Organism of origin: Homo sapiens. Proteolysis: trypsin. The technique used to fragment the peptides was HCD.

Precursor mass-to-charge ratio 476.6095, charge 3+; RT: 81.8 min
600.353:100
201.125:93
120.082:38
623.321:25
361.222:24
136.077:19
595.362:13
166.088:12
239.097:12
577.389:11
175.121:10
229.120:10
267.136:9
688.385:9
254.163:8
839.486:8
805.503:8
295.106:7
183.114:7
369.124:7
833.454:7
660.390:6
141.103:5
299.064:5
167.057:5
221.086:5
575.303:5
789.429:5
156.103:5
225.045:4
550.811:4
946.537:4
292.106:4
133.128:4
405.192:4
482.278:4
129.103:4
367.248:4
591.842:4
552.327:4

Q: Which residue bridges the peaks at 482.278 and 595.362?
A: Here the gap is 113.084, a match for leucine or isoleucine (L/I) with its residue mass of 113.084.

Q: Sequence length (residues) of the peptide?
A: Its length is 12 residues.

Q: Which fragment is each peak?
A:
175.121,y1
361.222,y3
623.321,y5
833.454,y7
946.537,y8
600.353,y10^2
229.120,b2
482.278,b4
595.362,b5
805.503,b7
591.842,y10-NH3^2
201.125,a2
254.163,internal-PR
367.248,internal-LPR
577.389,internal-PRLPL
120.082,Imm-F

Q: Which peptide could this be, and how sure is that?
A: DLPRLPLFDSVR
Est. probability: 99%

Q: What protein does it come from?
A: Integrator complex subunit 1 (INTS1, Q8N201), residues 1032 to 1043.

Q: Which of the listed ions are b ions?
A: b2, b4, b5 and b7.

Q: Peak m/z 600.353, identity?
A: The annotation at m/z 600.353 is y10^2, which stands for the last 10 residues (PRLPLFDSVR), charge 2+.